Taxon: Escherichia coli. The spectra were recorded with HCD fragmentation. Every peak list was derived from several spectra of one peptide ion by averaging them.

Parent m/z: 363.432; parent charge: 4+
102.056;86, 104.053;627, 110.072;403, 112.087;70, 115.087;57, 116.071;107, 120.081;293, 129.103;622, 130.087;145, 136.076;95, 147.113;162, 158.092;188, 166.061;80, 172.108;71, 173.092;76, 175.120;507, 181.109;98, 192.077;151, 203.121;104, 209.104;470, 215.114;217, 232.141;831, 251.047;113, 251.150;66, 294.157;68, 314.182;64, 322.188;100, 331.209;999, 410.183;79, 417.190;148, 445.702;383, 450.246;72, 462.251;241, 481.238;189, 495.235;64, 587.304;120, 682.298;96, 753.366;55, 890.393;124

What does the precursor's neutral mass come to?
Evaluating 4 × (m/z − 1.00728) gives 1449.699 Da.

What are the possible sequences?
AHLQHMDGVMVGR (almost certain, 99%)

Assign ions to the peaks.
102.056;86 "?", 104.053;627 "Imm-M", 110.072;403 "Imm-H", 112.087;70 "Imm-R-NH3", 115.087;57 "?", 116.071;107 "?", 120.081;293 "?", 129.103;622 "?", 130.087;145 "?", 136.076;95 "?", 147.113;162 "?", 158.092;188 "y(1)-NH3", 166.061;80 "?", 172.108;71 "?", 173.092;76 "?", 175.120;507 "y(1)", 181.109;98 "a(2)", 192.077;151 "?", 203.121;104 "?", 209.104;470 "b(2)", 215.114;217 "y(2)-NH3", 232.141;831 "y(2)", 251.047;113 "?", 251.150;66 "internal-HL", 294.157;68 "b(5)(2+)", 314.182;64 "y(3)-NH3", 322.188;100 "b(3)", 331.209;999 "y(3)", 410.183;79 "?", 417.190;148 "b(7)(2+)", 445.702;383 "b(8)(2+)", 450.246;72 "b(4)", 462.251;241 "y(4)", 481.238;189 "?", 495.235;64 "b(9)(2+)", 587.304;120 "b(5)", 682.298;96 "?", 753.366;55 "?", 890.393;124 "b(8)"

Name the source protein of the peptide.
tRNA-dihydrouridine(20/20a) synthase (dusA, P32695), residues 237 to 249.